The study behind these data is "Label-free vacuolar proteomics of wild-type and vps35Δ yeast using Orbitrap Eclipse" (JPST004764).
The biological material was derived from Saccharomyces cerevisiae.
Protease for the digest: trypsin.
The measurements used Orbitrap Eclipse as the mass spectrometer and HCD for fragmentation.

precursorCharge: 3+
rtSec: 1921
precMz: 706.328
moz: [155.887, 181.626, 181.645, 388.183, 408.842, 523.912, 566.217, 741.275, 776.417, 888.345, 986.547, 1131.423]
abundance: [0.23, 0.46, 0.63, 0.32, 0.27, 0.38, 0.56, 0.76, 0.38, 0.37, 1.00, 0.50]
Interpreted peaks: 776.417 y7, 986.547 y9 +PI, 741.275 b7, 888.345 b8 +F, 1131.423 b10 +NE, 566.217 b10 2+
Candidate sequences:
1) HANSGC(cam)NFNEPINDSIISK, weak
Measured neutral mass: 2115.962 Da